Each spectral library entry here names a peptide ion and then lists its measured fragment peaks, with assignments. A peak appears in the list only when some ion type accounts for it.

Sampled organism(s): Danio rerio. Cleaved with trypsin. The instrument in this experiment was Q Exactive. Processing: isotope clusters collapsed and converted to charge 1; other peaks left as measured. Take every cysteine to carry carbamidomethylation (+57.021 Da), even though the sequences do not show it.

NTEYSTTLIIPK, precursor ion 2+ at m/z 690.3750
1164.651 [123] [y10]
1035.606 [324] [y9]
872.546 [308] [y8]
785.515 [101] [y7]
684.466 [50] [y6]
470.332 [75] [y4]
429.269 [58] [internal TTLI]
403.219 [110] [internal STTL]
357.249 [265] [y3]
345.140 [175] [b3]
328.223 [41] [internal TLI]
328.115 [44] [b3-NH3]
327.130 [232] [b3-H2O]
244.166 [999] [y2]
231.097 [80] [internal TE]
226.155 [122] [y2-H2O]
216.098 [756] [b2]
215.139 [75] [internal TL]
203.102 [75] [internal TT]
199.072 [121] [b2-NH3]
198.087 [253] [b2-H2O]
188.103 [367] [a2]
147.113 [250] [y1]
136.076 [269] [imm(Y)]
130.086 [88] [y1-NH3]
129.102 [217] [y1-H2O]
102.055 [219] [imm(E)]
Reliability: 0.99

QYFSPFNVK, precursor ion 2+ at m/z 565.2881
838.446 [282] [y7]
752.338 [41] [b6-H2O]
691.377 [249] [y6]
673.363 [37] [y6-H2O]
604.346 [780] [y5]
508.219 [82] [b4-H2O]
507.295 [43] [y4]
458.239 [64] [internal PFNV]
446.202 [51] [internal SPFN]
422.169 [24] [b3-NH3]
421.185 [48] [b3-H2O]
360.222 [154] [y3]
359.172 [240] [internal PFN]
343.197 [46] [y3-NH3]
292.130 [95] [b2]
274.119 [183] [b2-H2O]
264.134 [308] [a2]
246.181 [99] [y2]
245.128 [63] [internal PF]
235.108 [94] [internal FS]
217.135 [66] [internal PF-CO]
207.113 [112] [internal FS-CO]
185.093 [30] [internal SP]
147.113 [180] [y1]
136.076 [395] [imm(Y)]
130.086 [135] [y1-NH3]
129.102 [103] [y1-H2O]
120.081 [999] [imm(F)]
101.071 [58] [a1]
Reliability: 0.99

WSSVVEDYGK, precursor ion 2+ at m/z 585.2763
983.461 [307] [y9]
896.433 [295] [y8]
809.394 [72] [y7]
710.334 [238] [y6]
611.266 [204] [y5]
593.259 [62] [y5-H2O]
482.221 [150] [y4]
367.197 [279] [y3]
343.140 [84] [b3-H2O]
274.117 [50] [b2]
246.124 [59] [a2]
229.118 [61] [internal VE]
204.134 [219] [y2]
201.123 [63] [internal VE-CO]
187.107 [82] [y2-NH3]
186.124 [80] [y2-H2O]
159.092 [999] [imm(W)]
147.113 [307] [y1]
136.076 [143] [imm(Y)]
130.086 [129] [y1-NH3]
129.102 [289] [y1-H2O]
102.055 [52] [imm(E)]
Reliability: 0.99

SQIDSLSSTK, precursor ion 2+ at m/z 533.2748
961.483 [95] [y9-NH3]
960.502 [63] [y9-H2O]
850.450 [828] [y8]
737.366 [645] [y7]
622.342 [245] [y6]
535.313 [45] [y5]
422.226 [181] [y4]
335.192 [126] [y3]
316.150 [81] [internal IDS]
298.140 [56] [internal IDS-H2O]
248.161 [103] [y2]
216.098 [999] [b2]
201.124 [78] [internal SL]
199.071 [143] [b2-NH3]
198.087 [44] [b2-H2O]
188.103 [51] [a2]
173.129 [73] [internal SL-CO]
147.113 [312] [y1]
130.086 [193] [y1-NH3]
129.102 [322] [y1-H2O]
101.071 [68] [imm(Q)]
Reliability: 0.99